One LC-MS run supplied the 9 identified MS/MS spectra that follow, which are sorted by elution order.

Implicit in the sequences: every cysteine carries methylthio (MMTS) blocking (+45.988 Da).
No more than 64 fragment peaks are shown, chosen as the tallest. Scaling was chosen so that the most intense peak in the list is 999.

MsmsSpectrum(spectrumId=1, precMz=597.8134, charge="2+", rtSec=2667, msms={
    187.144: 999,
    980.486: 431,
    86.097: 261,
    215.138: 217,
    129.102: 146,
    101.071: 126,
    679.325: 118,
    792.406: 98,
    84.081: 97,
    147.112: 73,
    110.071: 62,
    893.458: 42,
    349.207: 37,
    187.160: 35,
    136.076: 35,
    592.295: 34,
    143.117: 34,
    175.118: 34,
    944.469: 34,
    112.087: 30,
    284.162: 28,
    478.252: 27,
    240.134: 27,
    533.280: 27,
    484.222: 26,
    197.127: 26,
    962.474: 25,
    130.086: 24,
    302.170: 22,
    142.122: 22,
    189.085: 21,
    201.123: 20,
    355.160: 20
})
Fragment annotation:
84.081 → imm(K-NH3)
86.097 → imm(L/I)
129.102 → y1-H2O
130.086 → y1-NH3
147.112 → y1
187.144 → a2
189.085 → internal ST
197.127 → b2-H2O
201.123 → internal IS
215.138 → b2
284.162 → b3-H2O
302.170 → b3
349.207 → y3
478.252 → y4
592.295 → y5
679.325 → y6
792.406 → y7
893.458 → y8
962.474 → y9-H2O
980.486 → y9
Top hit: TISTLSNETTK, 99%
Modified residues: none

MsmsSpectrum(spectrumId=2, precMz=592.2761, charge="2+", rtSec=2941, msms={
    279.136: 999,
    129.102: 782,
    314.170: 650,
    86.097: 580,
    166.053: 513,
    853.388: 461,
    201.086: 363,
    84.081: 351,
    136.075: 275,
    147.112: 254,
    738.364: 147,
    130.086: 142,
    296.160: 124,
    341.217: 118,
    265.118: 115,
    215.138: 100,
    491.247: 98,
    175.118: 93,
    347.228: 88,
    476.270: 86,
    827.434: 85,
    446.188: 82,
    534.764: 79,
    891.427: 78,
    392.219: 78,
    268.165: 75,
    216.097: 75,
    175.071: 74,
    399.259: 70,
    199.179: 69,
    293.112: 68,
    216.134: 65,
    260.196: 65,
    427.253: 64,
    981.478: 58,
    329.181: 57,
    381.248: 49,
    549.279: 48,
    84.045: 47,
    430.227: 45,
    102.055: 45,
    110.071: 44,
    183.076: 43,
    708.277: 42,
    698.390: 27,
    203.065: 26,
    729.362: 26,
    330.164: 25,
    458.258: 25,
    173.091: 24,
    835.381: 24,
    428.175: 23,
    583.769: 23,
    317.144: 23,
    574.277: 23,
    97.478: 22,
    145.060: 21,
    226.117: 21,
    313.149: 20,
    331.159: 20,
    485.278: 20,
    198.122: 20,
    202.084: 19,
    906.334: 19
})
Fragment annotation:
84.045 → imm(E-H2O)
84.081 → imm(K-NH3)
86.097 → imm(L/I)
102.055 → imm(E)
129.102 → y1-H2O
130.086 → y1-NH3
147.112 → y1
175.071 → a2
203.065 → b2
260.196 → y2
313.149 → b3-H2O
330.164 → internal ESL
331.159 → b3
347.228 → y3
428.175 → b4-H2O
446.188 → b4
458.258 → y4-H2O
476.270 → y4
491.247 → y8^2
534.764 → y9^2
574.277 → y5-NH3
583.769 → p-NH3^2
708.277 → b6
738.364 → y6
835.381 → y7-H2O
853.388 → y7
906.334 → b8-H2O
981.478 → y8
Top hit: DSKDFDESLK, 99%
Modified residues: none

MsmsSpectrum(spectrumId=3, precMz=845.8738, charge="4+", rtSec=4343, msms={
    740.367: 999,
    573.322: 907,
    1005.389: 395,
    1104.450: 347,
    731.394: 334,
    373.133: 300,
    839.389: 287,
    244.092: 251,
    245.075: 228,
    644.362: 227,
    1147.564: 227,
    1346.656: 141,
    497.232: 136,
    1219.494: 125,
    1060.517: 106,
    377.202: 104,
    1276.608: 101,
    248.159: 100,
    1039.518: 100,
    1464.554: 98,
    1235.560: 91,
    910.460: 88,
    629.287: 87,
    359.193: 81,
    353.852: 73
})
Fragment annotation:
244.092 → b2
245.075 → internal DE
248.159 → y2
359.193 → y3-H2O
373.133 → b3
377.202 → y3
573.322 → y5
644.362 → y6
731.394 → y7
1005.389 → b8
1060.517 → y10
1104.450 → b9
1147.564 → y11
1219.494 → b10
1346.656 → y13
Top hit: (+42.01)-SNEVDRM(+15.99)DVDEDESQNIAQSSNQSAPVETK, 90%
Modified residues: acetylation on the N-terminus and oxidation on M7

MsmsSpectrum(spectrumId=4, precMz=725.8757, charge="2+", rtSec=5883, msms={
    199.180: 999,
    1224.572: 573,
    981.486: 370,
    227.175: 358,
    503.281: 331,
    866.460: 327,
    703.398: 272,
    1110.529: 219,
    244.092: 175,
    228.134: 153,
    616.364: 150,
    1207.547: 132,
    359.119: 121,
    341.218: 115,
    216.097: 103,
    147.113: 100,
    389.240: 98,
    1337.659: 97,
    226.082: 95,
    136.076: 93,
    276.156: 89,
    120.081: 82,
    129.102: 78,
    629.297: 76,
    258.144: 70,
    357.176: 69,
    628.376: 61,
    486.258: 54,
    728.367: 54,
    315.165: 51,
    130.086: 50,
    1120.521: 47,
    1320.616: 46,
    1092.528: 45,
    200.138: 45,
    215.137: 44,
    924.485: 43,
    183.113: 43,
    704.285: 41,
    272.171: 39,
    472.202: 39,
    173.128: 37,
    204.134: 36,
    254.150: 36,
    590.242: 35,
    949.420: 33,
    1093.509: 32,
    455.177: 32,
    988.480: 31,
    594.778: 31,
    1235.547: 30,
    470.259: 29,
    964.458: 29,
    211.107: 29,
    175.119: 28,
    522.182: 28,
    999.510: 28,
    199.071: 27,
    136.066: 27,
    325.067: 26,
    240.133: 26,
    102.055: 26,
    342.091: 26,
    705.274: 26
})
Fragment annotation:
102.055 → imm(E)
129.102 → y1-H2O
130.086 → y1-NH3
136.076 → imm(Y)
147.113 → y1
199.180 → a2
200.138 → internal LN-CO
216.097 → internal NE-CO
226.082 → internal NE-H2O
227.175 → b2
228.134 → internal LN
244.092 → internal NE
258.144 → y2-H2O
276.156 → y2
315.165 → internal SIN
341.218 → b3
357.176 → internal LNE
359.119 → internal NED
389.240 → y3
470.259 → b4
472.202 → internal LNED
486.258 → y4-NH3
503.281 → y4
522.182 → internal NEDY
616.364 → y5
703.398 → y6
866.460 → y7
964.458 → y8-NH3
981.486 → y8
1092.528 → y9-H2O
1093.509 → y9-NH3
1110.529 → y9
1207.547 → y10-NH3
1224.572 → y10
1337.659 → y11
Top hit: ILNEDYSINLEK, 99%
Modified residues: none

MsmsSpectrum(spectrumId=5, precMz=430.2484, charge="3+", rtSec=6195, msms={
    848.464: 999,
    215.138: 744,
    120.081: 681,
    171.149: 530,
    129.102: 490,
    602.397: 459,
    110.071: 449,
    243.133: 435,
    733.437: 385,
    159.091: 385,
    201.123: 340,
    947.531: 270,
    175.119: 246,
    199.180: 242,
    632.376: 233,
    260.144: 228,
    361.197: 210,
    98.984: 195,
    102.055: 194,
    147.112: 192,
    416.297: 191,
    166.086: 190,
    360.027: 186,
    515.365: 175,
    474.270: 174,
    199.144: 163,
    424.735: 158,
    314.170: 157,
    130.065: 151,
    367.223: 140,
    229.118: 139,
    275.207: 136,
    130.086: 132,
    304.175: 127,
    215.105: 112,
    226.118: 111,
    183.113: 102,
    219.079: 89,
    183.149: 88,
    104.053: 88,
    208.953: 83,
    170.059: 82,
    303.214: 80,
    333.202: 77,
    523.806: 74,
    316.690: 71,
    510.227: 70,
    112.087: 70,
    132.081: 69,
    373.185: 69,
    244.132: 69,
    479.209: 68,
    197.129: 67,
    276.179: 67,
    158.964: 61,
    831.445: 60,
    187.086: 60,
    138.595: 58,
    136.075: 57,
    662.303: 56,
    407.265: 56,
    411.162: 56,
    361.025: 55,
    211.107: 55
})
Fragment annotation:
102.055 → imm(E)
104.053 → imm(M)
112.087 → imm(R-NH3)
175.119 → y1
215.138 → a2
243.133 → b2
303.214 → y2
314.170 → internal VVD
367.223 → y6^2
416.297 → y3
424.735 → y7^2
474.270 → y8^2
515.365 → y4
523.806 → y9^2
602.397 → y5
733.437 → y6
831.445 → y7-NH3
848.464 → y7
947.531 → y8
Top hit: LEVVDMSVLKR, 99%
Modified residues: none

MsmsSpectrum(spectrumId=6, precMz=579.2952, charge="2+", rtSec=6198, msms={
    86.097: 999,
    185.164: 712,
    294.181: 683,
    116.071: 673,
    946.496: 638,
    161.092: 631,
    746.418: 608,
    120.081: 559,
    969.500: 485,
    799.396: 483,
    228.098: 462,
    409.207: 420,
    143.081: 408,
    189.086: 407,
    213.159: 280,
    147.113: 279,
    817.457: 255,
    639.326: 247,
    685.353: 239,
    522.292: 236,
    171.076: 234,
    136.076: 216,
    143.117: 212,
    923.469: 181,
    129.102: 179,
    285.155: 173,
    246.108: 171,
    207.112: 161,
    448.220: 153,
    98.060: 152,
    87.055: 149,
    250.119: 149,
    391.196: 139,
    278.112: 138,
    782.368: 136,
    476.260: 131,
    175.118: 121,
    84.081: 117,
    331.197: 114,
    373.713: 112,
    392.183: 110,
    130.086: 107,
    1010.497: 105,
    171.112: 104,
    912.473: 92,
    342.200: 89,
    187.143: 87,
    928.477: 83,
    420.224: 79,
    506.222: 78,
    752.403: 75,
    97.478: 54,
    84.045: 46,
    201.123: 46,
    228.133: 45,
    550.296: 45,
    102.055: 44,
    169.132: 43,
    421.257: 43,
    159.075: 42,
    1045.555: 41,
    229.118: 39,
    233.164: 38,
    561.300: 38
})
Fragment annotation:
84.081 → imm(K-NH3)
86.097 → imm(L/I)
87.055 → imm(N)
120.081 → imm(F)
129.102 → y1-H2O
130.086 → y1-NH3
136.076 → imm(Y)
143.117 → internal GL-CO
147.113 → y1
159.075 → internal TG
161.092 → a2
171.076 → b2-H2O
171.112 → internal GL
189.086 → b2
201.123 → internal ID-CO
228.098 → b3-H2O
228.133 → internal LN
229.118 → internal ID
246.108 → b3
250.119 → internal NY-CO
278.112 → internal NY
285.155 → internal GLN
294.181 → y2
391.196 → y3-H2O
392.183 → y3-NH3
409.207 → y3
448.220 → internal GLNY
506.222 → internal NYID
522.292 → y4
685.353 → y5
782.368 → y6-NH3
799.396 → y6
912.473 → y7
969.500 → y8
Top hit: STGLNYIDFK, 99%
Modified residues: none

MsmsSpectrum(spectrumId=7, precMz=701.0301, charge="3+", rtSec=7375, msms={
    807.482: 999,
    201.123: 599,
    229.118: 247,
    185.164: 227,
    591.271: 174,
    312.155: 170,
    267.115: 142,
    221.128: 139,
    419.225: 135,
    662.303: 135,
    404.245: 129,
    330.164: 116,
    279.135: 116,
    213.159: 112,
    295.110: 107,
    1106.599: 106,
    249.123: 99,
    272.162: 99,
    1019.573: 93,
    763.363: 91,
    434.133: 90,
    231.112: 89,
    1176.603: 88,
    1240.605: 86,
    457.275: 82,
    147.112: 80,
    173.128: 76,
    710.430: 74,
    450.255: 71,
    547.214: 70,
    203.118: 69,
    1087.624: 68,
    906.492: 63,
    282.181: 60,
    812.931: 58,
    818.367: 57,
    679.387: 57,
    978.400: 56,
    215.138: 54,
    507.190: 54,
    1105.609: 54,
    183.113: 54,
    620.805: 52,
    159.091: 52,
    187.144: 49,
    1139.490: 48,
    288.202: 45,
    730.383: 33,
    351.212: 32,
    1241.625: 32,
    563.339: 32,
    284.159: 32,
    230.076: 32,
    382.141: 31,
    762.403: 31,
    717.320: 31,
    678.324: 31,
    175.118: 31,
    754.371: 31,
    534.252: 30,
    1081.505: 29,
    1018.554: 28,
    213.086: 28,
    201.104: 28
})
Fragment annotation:
147.112 → y1
187.144 → internal LT-CO
201.123 → a2
213.086 → internal DP
215.138 → internal LT
221.128 → internal TF-CO
229.118 → b2
230.076 → internal ND
231.112 → internal TF-H2O
249.123 → internal TF
272.162 → internal TGL
312.155 → b3-H2O
330.164 → b3
351.212 → internal PPR
404.245 → y7^2
419.225 → internal FTGL
434.133 → internal GM(+15.99)ND
457.275 → y4
620.805 → y11^2
710.430 → y6
762.403 → y14^2
807.482 → y7
812.931 → y15^2
1176.603 → y11-CH4SO
1240.605 → y11
Top hit: DLTFTGLIGM(+15.99)NDPPRPNVK, 99%
Modified residues: oxidation on M10
Likely interfering peptide: M(+15.99)FSLQDVITTTK, 2+, precursor 700.36. Ions: b2 295.110, b3 382.141, y4 450.255, y5 563.339, y10 1105.609

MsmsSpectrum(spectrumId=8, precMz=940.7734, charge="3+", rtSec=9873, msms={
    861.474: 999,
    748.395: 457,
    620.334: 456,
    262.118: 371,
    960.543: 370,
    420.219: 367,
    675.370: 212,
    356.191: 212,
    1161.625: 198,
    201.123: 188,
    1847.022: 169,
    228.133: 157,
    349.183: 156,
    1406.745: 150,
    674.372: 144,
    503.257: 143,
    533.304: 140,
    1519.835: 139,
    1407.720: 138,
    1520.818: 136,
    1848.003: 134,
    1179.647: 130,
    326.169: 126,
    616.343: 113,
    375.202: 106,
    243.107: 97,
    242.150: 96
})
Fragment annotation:
201.123 → internal SL
242.150 → internal LQ
262.118 → b3
349.183 → y3
375.202 → b4
420.219 → y4
503.257 → b6
533.304 → y5
616.343 → b7
620.334 → y6
748.395 → y7
861.474 → y8
960.543 → y9
1161.625 → y11
Top hit: GGFIAGLVNDGNTCFM(+15.99)NSVLQSLASSR, 90%
Modified residues: oxidation on M16

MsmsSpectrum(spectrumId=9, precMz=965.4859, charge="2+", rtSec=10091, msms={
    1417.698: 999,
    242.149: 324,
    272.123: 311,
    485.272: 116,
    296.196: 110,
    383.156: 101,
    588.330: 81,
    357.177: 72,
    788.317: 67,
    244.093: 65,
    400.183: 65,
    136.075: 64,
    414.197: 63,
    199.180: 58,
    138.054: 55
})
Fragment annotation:
242.149 → b2
244.093 → internal QD
272.123 → internal DGV
357.177 → b3
400.183 → internal QDGV
414.197 → b4
588.330 → y6
1417.698 → y13
Top hit: LQDGVPDCIELLAEAGIK, 90%
Modified residues: only the fixed ones

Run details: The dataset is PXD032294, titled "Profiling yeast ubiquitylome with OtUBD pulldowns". The sample originates from Saccharomyces cerevisiae. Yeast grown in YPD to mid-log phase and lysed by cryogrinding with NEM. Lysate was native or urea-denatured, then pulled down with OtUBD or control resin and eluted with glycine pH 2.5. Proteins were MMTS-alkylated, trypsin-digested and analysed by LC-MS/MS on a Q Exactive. Experimental condition: material: whole cell lysate, affinity pulldown eluate; medium: YPD; time: mid-exponential phase. Digestion was done with trypsin. Instrument = Q Exactive.